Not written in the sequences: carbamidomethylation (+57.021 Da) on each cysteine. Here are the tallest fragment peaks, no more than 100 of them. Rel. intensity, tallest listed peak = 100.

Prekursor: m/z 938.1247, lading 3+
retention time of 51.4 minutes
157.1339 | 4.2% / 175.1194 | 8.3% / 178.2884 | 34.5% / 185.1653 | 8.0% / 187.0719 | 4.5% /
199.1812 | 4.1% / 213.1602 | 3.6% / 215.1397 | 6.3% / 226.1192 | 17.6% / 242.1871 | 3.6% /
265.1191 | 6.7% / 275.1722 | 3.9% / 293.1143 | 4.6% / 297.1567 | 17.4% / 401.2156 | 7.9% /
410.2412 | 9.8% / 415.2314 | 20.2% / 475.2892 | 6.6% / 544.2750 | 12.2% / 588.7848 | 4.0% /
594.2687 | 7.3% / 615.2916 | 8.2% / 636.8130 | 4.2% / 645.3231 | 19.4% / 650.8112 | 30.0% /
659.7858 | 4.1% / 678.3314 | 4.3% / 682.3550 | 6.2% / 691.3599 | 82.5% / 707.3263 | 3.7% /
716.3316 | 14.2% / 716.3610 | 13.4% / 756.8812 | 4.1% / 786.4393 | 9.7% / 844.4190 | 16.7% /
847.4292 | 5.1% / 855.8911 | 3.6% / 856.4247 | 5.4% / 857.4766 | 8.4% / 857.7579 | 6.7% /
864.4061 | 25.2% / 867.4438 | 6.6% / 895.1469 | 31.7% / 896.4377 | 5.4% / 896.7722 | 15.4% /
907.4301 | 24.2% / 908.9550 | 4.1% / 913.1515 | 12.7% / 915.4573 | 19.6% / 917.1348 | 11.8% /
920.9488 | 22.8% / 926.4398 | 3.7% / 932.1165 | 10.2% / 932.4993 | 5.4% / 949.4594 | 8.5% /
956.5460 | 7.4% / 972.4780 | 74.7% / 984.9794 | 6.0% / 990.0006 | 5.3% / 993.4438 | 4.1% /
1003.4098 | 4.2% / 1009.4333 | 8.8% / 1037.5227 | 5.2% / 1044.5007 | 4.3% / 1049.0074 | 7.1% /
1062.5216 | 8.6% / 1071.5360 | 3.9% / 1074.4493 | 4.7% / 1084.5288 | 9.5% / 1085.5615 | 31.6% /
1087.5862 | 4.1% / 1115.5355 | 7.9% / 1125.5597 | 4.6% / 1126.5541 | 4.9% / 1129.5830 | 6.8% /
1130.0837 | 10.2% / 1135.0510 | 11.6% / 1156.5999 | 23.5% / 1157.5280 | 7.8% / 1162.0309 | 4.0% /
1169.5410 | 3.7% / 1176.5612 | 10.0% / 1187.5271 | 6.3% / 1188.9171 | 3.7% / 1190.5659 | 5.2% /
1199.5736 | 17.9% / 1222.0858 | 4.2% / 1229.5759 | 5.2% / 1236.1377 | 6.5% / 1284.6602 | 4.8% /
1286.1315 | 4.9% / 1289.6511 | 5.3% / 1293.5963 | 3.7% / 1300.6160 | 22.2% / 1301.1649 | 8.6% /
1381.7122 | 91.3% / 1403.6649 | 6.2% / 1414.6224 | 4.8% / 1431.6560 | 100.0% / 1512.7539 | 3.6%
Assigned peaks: b14 1431.6560, y13 1381.7122, y13++ 691.3599, y9 972.4780, y10 1085.5615, b13++ 650.8112, b17++ 864.4061, y11 1156.5999, b18++ 920.9488, b13 1300.6160, y3 415.2314, y8 915.4573, y5 645.3231, b24++ 1199.5736, internal PQ 226.1192, internal PQA 297.1567, y7 844.4190, b14++ 716.3316, y6 716.3610, y4 544.2750, b23++ 1135.0510, p-H2O+++ 932.1165, internal PQAL 410.2412, b22++ 1084.5288, b19++ 949.4594, y1 175.1194, b12++ 615.2916, b11 1115.5355, b21++ 1049.0074, a14 1403.6649, y13-H2O++ 682.3550, b20++ 984.9794, b9-NH3 896.4377, b12 1229.5759, b24-H2O++ 1190.5659, b14-NH3 1414.6224, y12 1284.6602, b10 1044.5007, y14++ 756.8812, a2 199.1812, b14-H2O++ 707.3263, y25++ 1293.5963, b17-NH3++ 855.8911, y14 1512.7539
Peptide: LLGSFNHGSMANAMPQALGAQATEPE[Methyl]R
Conf.: 0.70
Other possibilities: LLGSFNHGSMANAMPQALGAQATE[Methyl]PER (0.15)
Too few site-determining ions to place the modification firmly.
Source protein: Pyruvate dehydrogenase [ubiquinone] (poxB, P07003) | Organism: Escherichia coli

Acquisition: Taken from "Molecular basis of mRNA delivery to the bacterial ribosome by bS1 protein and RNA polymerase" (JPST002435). Species sampled: Escherichia coli. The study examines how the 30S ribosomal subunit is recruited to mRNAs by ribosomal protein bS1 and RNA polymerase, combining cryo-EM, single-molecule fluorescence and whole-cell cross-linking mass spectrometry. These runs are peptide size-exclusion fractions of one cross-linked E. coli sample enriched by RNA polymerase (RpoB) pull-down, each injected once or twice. Experimental condition: fraction: peptide SEC fraction 7. Proteins were cut into peptides with trypsin. Mass spectrometer Orbitrap Fusion Lumos, fragmentation HCD.